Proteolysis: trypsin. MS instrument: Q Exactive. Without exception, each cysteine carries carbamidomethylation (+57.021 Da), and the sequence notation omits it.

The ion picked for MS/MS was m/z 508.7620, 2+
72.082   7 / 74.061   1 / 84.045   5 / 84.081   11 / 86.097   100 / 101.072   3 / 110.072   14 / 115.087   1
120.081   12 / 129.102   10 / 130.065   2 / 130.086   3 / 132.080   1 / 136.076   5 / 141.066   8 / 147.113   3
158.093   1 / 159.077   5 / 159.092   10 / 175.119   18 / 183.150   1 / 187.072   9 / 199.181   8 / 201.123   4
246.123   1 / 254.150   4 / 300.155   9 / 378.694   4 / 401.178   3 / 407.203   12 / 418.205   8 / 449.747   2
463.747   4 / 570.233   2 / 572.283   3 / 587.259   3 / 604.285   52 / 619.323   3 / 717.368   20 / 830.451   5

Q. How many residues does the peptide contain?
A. Peptide length = 8 residues.

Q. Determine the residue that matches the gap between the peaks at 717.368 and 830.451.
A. The match is leucine or isoleucine (L/I): gap 113.083, residue mass 113.084.

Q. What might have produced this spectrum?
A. ADLIWNER (prob. 0.99)

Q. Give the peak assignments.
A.
imm E-H2O 84.05
imm L/I 86.10
y1-NH3+ 158.09
a2+ 159.08
imm W 159.09
y1+ 175.12
b2+ 187.07
b3+ 300.16
y3-NH3+ 401.18
y3+ 418.21
y4-NH3+ 587.26
y4+ 604.29
y5+ 717.37
y6+ 830.45

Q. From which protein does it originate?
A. DnaJ homolog subfamily C GRV2 (GRV2, F4IVL6), residues 917 to 924 (not unique: other genes encoding it, 4).

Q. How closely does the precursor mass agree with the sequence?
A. The computed m/z is 508.7616; the error is therefore +0.7 ppm.